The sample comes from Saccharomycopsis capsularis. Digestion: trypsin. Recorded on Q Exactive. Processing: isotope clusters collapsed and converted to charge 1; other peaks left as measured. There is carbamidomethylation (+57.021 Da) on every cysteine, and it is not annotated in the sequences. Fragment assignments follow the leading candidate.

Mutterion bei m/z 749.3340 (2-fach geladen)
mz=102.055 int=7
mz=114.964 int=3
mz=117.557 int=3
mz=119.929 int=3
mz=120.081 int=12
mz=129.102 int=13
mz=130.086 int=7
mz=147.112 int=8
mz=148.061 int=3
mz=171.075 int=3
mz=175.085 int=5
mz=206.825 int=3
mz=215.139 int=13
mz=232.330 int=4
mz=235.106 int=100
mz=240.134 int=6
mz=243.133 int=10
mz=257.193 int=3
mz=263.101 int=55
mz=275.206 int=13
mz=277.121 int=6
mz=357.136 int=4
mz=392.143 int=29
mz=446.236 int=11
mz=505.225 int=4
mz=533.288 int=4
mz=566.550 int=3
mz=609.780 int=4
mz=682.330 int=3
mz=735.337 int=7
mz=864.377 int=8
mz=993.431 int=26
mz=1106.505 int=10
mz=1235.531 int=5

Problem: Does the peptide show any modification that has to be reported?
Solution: No reportable modification.

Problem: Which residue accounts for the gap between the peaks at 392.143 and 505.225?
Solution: The distance between the peaks is 113.082, which fits the residue mass of leucine or isoleucine (L/I), 113.084.

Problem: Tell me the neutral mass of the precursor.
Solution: The calculation (m/z − 1.00728) × 2 returns 1496.653 Da.

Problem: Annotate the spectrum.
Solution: y1 +K (147.112); y2 +K (275.206); y4 +EE (533.288); y8 (993.431); y9 +L (1106.505); b2 +DF (263.101); b3 +E (392.143); b4 +L (505.225); y1-H2O (129.102); y1-NH3 (130.086); y2-H2O (257.193); a2 (235.106); internal EL-CO (215.139); internal EL (243.133); imm(E) (102.055); imm(F) (120.081)

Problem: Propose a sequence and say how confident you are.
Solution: DFELEESDEEKK 99%

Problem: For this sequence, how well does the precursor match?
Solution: Using the theoretical m/z of 749.3332, one obtains an error of +1.1 ppm.

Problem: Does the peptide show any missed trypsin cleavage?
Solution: No cut occurred after K11, so the count is 1.

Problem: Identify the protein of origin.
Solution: Hsp90 family chaperone (DASC09_009120, A0AAV5QG49, Saccharomycopsis crataegensis), residues 522 to 533.